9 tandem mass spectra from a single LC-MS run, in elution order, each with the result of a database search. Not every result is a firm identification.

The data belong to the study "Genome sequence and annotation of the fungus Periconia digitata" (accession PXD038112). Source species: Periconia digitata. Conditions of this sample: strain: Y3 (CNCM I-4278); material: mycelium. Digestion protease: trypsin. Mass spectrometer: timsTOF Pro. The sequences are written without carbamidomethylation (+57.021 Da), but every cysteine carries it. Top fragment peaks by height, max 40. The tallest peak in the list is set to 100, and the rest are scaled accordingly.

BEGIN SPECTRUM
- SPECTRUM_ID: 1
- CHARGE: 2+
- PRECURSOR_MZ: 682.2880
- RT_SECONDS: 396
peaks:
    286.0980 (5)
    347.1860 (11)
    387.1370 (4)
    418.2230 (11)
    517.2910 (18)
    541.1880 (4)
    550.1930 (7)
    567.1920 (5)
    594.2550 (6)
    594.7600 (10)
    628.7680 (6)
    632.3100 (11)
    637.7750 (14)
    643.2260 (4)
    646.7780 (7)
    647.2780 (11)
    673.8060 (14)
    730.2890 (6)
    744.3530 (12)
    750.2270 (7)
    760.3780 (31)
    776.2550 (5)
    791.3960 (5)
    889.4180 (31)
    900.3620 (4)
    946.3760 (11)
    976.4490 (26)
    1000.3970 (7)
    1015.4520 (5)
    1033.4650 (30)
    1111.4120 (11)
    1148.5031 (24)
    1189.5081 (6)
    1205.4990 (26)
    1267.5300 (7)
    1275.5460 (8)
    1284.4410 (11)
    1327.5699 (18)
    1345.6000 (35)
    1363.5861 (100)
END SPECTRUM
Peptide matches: {"TDEEEENVIAASG": "60%", "anything else": "40%"}
Observed mass: 1362.561 Da
Peak annotations: 418.2230 = y5, 517.2910 = y6, 760.3780 = y8, 889.4180 = y9, 946.3760 = b8

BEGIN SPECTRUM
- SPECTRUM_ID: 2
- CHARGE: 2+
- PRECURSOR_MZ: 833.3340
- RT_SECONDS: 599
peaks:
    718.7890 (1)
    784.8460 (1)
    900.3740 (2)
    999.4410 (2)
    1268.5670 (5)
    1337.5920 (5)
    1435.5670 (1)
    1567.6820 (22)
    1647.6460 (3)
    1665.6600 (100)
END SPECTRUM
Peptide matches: {"TES[+79.9663]PTAVNDHEETR": "85%", "anything else": "15%"}
Modified residues: phosphorylation on S3
Precursor error: -8.7 ppm
Bonds covered: 4 of 13
Protein match: Ferric oxidoreductase domain-containing protein (PDIGIT_LOCUS2291, A0A9W4XQR3)
Taxon: Periconia digitata
Observed mass: 1664.653 Da
Peak annotations: 900.3740 = y7, 999.4410 = y8, 1268.5670 = y11, 1435.5670 = y12, 1337.5920 = y12-H3PO4

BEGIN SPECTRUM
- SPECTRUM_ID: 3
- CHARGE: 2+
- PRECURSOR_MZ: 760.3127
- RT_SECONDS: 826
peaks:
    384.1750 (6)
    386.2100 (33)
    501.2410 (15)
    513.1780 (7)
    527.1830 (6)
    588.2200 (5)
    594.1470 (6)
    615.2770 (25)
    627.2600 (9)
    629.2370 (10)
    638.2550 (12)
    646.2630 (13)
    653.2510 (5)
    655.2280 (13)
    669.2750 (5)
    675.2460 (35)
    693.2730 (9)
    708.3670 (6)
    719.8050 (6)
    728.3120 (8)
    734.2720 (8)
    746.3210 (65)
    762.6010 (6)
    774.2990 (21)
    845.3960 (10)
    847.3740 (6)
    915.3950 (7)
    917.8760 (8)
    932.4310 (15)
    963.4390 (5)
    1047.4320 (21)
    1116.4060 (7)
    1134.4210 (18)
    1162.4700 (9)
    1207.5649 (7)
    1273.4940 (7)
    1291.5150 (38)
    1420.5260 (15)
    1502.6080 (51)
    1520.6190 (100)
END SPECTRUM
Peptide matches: {"VEEDDSVMNDPNR": "99%"}
Modified residues: none
Precursor error: -9.7 ppm
Bonds covered: 9 of 12
Protein match: Transmembrane protein 165 (PDIGIT_LOCUS13224, A0A9W4XVZ1)
Taxon: Periconia digitata
Observed mass: 1518.611 Da
Termini: one end was not made by the enzyme
Peak annotations: 386.2100 = y3, 501.2410 = y4, 615.2770 = y5, 746.3210 = y6, 845.3960 = y7, 932.4310 = y8, 1047.4320 = y9, 1162.4700 = y10, 1291.5150 = y11, 646.2630 = y11²⁺, 588.2200 = b5, 675.2460 = b6, 1134.4210 = b10, 728.3120 = y6-H2O, 915.3950 = y8-NH3, 1273.4940 = y11-H2O, 1116.4060 = b10-H2O

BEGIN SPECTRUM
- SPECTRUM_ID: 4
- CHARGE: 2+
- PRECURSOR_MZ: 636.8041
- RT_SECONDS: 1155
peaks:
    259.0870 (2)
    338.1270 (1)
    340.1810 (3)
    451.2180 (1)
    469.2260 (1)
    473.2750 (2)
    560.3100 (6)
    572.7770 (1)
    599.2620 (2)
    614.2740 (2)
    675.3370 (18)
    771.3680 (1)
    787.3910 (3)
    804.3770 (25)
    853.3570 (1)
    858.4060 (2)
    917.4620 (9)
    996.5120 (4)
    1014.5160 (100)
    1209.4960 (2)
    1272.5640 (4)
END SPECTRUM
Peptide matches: {"EEPLEDSALNR": "99%"}
Modified residues: none
Precursor error: -4.5 ppm
Bonds covered: 6 of 10
Protein match: MICOS complex subunit (PDIGIT_LOCUS11979, A0A9W4ULH5)
Taxon: Periconia digitata
Observed mass: 1271.594 Da
Termini: one end was not made by the enzyme
Peak annotations: 473.2750 = y4, 560.3100 = y5, 675.3370 = y6, 804.3770 = y7, 917.4620 = y8, 1014.5160 = y9, 259.0870 = b2, 469.2260 = b4, 996.5120 = y9-H2O, 451.2180 = b4-H2O, 853.3570 = b8-H2O

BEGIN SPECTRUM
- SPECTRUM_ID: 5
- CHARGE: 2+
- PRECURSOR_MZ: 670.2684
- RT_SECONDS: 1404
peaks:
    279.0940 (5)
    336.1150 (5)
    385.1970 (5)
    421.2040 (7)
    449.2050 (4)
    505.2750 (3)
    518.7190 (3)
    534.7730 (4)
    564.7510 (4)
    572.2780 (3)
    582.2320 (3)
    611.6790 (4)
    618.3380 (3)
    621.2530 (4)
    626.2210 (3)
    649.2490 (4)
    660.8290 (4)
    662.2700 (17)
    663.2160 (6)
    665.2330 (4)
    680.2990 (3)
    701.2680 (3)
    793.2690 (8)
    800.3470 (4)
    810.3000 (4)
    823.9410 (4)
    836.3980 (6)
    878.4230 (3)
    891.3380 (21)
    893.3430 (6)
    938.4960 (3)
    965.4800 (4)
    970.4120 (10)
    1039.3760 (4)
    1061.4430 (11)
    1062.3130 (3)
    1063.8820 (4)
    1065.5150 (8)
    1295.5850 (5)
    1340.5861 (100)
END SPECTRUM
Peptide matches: none found
Observed mass: 1338.522 Da

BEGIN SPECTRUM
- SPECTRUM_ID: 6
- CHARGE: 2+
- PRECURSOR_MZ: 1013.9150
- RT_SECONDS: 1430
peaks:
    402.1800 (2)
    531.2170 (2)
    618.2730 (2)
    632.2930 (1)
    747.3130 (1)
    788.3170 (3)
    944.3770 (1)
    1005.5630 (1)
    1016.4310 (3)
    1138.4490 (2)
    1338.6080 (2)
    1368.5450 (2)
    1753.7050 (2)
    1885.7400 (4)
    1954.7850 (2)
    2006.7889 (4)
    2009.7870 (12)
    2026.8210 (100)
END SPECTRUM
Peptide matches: {"AAMQEQETDFEDDDNLR": "90%"}
Modified residues: none
Precursor error: -3.3 ppm
Bonds covered: 8 of 16
Protein match: Guanine nucleotide-binding protein alpha-2 subunit (PDIGIT_LOCUS5433, A0A9W4UAD6)
Taxon: Periconia digitata
Observed mass: 2025.815 Da
Termini: one end was not made by the enzyme
Peak annotations: 632.2930 = y5, 747.3130 = y6, 1138.4490 = y9, 1368.5450 = y11, 1753.7050 = y14, 402.1800 = b4, 531.2170 = b5, 788.3170 = b7, 2026.8210 = precursor

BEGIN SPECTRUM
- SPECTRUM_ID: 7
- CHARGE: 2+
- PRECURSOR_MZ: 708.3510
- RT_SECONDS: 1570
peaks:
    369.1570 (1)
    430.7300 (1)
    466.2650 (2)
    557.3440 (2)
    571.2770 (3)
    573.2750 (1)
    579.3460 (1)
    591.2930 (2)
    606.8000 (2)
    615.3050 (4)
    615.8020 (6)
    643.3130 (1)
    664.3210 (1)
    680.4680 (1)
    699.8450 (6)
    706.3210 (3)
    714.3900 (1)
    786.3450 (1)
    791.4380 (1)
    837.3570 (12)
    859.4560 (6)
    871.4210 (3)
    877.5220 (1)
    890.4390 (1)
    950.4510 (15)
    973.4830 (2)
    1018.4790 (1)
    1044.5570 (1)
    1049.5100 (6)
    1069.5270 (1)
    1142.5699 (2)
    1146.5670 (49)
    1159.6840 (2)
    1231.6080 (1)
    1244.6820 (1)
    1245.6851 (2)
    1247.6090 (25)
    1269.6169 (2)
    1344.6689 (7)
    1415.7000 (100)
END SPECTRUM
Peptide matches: {"APTPVLMDSVEEK": "99%"}
Modified residues: none
Precursor error: -9.8 ppm
Bonds covered: 9 of 12
Protein match: CAF1B/HIR1 beta-propeller domain-containing protein (PDIGIT_LOCUS10034, A0A9W4UMG0)
Taxon: Periconia digitata
Observed mass: 1414.687 Da
Termini: one end was not made by the enzyme
Peak annotations: 591.2930 = y5, 706.3210 = y6, 837.3570 = y7, 950.4510 = y8, 1049.5100 = y9, 1146.5670 = y10, 1247.6090 = y11, 1344.6689 = y12, 466.2650 = b5, 579.3460 = b6, 1269.6169 = b12, 573.2750 = y5-H2O, 615.3050 = y11-H2O²⁺, 615.8020 = y11-NH3²⁺, 664.3210 = y12-NH3²⁺, 699.8450 = precursor-NH3²⁺, 1415.7000 = precursor

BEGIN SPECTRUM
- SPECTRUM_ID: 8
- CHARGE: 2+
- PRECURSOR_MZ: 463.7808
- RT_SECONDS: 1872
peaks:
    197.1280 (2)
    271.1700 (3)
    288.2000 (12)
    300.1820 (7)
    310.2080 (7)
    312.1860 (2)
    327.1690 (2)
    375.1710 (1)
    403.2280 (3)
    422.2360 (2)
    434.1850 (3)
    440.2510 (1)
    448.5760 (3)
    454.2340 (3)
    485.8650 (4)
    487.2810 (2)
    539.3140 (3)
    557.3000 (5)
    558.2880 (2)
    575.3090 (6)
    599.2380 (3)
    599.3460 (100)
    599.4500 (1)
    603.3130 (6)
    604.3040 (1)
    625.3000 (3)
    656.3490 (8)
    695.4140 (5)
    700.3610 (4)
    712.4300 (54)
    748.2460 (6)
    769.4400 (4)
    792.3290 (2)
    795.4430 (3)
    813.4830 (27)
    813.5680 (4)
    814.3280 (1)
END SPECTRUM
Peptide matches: {"LTLPVDIR": "99%"}
Modified residues: none
Precursor error: -13.6 ppm
Bonds covered: 5 of 7
Protein match: Dolichyl-diphosphooligosaccharide--protein glycosyltransferase subunit STT3 (PDIGIT_LOCUS5135, A0A9W4U9H7)
Taxon: Periconia digitata
Observed mass: 925.547 Da
Termini: one end was not made by the enzyme
Peak annotations: 288.2000 = y2, 403.2280 = y3, 599.3460 = y5, 300.1820 = y5²⁺, 712.4300 = y6, 813.4830 = y7, 271.1700 = y2-NH3, 695.4140 = y6-NH3, 197.1280 = b2-H2O, 310.2080 = b3-H2O

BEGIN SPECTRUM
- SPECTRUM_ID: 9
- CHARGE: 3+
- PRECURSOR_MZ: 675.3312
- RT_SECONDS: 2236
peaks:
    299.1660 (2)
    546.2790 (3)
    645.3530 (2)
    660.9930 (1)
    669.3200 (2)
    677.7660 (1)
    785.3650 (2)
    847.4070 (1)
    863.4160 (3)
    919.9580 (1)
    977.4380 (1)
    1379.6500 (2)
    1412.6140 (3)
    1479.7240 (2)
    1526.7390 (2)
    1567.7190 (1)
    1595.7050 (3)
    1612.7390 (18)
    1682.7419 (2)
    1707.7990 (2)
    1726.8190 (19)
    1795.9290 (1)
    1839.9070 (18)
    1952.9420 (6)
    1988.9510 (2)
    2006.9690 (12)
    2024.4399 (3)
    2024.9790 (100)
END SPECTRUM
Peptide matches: {"ANLISIATVGALSDVPSNTK plus an iron(III) ion in place of three protons (+52.911 Da), site not determined": "40%", "anything else": "60%"}
Observed mass: 2022.972 Da
Peak annotations: 546.2790 = y5, 645.3530 = y6, 1412.6140 = y14, 1612.7390 = y16, 863.4160 = y17²⁺, 919.9580 = y18²⁺, 1952.9420 = y19, 299.1660 = b3, 1379.6500 = b14, 1595.7050 = y16-NH3, 1707.7990 = y17-H2O, 669.3200 = precursor-H2O³⁺